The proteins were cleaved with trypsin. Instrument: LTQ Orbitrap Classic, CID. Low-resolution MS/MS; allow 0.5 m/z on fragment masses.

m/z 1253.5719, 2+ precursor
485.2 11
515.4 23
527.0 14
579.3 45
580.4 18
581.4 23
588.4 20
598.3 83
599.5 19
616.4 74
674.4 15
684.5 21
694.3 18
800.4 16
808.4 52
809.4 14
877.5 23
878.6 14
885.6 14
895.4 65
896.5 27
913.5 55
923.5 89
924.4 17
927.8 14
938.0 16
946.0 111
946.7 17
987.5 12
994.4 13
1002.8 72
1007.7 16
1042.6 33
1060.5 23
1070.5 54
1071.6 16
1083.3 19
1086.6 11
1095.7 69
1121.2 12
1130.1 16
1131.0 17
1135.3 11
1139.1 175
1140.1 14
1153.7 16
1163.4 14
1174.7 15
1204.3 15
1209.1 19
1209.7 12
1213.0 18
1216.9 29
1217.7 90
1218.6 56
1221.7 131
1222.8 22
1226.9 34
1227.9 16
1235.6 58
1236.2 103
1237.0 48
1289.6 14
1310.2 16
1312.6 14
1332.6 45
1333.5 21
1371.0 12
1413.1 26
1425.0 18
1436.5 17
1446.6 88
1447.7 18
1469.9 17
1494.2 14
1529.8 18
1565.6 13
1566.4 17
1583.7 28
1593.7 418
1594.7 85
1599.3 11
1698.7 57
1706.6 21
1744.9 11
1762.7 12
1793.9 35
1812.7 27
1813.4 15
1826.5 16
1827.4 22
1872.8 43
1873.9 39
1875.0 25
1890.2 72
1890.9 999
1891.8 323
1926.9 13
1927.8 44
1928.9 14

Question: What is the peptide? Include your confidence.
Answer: TQSWLPSIFNDFFDNDWM[+15.9949]VK
Confidence: 98%
Could also be: none in contention

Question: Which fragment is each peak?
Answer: 579.3 y4; 808.4 y6; 923.5 y7; 1070.5 y8; 1217.7 y9; 1332.6 y10; 1446.6 y11; 1593.7 y12; 1793.9 y14; 1890.9 y15; 946.0 y15^2+; 1095.7 y17^2+; 1139.1 y18^2+; 616.4 b5; 913.5 b8; 1060.5 b9; 1583.7 b13; 1698.7 b14; 1927.8 b16; 1872.8 y15-H2O; 598.3 b5-H2O; 895.4 b8-H2O; 1042.6 b9-H2O; 588.4 a5; 580.4 y4 iso1; 599.5 b5-H2O iso1; 809.4 y6 iso1; 924.4 y7 iso1; 1071.6 y8 iso1; 1218.6 y9 iso1; 1333.5 y10 iso1; 1447.7 y11 iso1; 1594.7 y12 iso1; 1891.8 y15 iso1; 1928.9 b16 iso1

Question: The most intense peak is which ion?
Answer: The peak at m/z 1890.9 is the ion y15, which here means the last 15 residues (PSIFNDFFDNDWMVK), charge 1+.

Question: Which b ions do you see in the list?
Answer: b5, b8, b9, b13, b14 and b16.

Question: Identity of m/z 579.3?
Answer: The peak at m/z 579.3 is y4: the last 4 residues (WMVK), charge 1+.

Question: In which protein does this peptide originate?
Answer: Heat shock protein Hsp20 (ERS852557_02001, A0A174RZ40), residues 7 to 26; the same sequence is also encoded elsewhere (other genes: 1).